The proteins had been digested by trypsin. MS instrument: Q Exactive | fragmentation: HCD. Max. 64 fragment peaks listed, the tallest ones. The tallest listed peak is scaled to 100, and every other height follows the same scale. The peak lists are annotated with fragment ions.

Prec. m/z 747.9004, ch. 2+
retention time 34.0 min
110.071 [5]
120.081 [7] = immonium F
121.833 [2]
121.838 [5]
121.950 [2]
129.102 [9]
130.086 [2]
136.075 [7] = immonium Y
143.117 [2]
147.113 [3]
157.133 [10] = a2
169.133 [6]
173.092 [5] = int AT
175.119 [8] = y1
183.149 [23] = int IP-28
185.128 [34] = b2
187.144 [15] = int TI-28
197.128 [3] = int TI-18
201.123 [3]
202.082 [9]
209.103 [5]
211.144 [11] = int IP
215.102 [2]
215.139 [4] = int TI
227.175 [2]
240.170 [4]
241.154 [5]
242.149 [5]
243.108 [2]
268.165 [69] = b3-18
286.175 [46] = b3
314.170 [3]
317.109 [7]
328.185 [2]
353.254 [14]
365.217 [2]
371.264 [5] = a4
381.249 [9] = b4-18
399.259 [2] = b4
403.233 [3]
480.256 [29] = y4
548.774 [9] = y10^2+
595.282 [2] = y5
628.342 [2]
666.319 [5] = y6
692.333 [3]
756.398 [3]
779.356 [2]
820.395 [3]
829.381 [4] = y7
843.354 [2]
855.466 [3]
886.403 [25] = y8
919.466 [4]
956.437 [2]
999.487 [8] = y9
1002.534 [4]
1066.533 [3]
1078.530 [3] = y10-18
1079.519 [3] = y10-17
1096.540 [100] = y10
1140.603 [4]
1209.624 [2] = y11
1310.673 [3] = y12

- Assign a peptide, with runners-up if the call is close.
  IATIPIGYADGFTR
Est. probability: 99%